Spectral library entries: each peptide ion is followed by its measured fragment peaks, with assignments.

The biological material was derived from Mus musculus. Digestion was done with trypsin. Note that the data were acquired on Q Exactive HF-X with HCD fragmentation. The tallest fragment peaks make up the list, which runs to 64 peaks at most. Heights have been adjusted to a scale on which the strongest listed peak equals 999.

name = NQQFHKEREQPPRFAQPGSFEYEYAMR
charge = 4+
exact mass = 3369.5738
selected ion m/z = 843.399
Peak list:
1417.151/64, 1349.585/201 (y_11), 1270.104/157 (b_21++), 1252.529/139 (y_10), 1206.585/106, 1195.501/228 (y_9), 1132.565/211, 1123.557/274 (b_19-NH3++), 1108.474/276 (y_8), 1043.492/664 (y_25+++)
1001.148/738, 961.405/530 (y_7), 951.785/343 (y_23+++), 906.435/282, 839.392/999, 755.041/157 (b_19+++), 749.373/161, 726.036/143 (b_18+++), 675.295/224 (y_11++), 675.004/129
669.302/512 (y_5), 663.322/155 (b_10++), 546.338/55, 540.259/497 (y_4), 535.275/45 (b_8++ iso1), 534.777/43 (b_8++), 518.229/115 (b_4), 483.203/37, 477.124/56, 472.284/36
426.713/38, 426.195/36, 412.218/31, 377.196/166 (y_3), 371.167/224 (b_3), 354.140/67 (b_3-NH3), 336.123/66, 312.099/77, 306.159/251 (y_2), 293.113/58 (int. EY)
277.119/86 (int. FE), 265.118/53 (int. EY-CO), 249.123/77 (int. FE-CO), 243.108/399 (b_2), 240.135/55
ID confidence: confident, 99%